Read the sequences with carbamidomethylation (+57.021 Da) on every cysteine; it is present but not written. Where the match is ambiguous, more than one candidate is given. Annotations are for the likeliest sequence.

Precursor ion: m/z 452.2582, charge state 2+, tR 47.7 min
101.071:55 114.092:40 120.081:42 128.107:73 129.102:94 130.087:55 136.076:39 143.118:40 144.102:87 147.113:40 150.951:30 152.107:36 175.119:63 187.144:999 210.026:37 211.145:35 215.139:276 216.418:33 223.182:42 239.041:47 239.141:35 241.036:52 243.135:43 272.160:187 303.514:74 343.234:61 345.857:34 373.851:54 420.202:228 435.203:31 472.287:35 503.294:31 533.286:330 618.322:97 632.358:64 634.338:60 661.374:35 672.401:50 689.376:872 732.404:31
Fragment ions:
ion	m/z
y1 +R	175.119
y4 +GMG	420.202
y5 +L	533.286
y6 +V	632.358
y7 +G	689.376
b2 +TL	215.139
b3 +G	272.160
a2	187.144
Top hit: TLGVLGMGR
Confidence in the match: almost certain
Chemical formula: C38H70N12O11S; Monoisotopic mass: 902.5008 Da; Share of listed intensity explained: 66%; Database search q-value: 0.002; Neutral mass: 902.502 Da

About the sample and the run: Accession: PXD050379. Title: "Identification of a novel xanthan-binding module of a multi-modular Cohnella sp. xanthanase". The biological source of the sample is Cohnella sp. Recorded for this sample: strain: 56 VKM B-36720; genome: JAZDQE000000000; material: culture supernatant (secretome); extract: in-gel tryptic digest. The protease used was trypsin. Mass spectrometer: Q Exactive HF. Fragmentation method: HCD.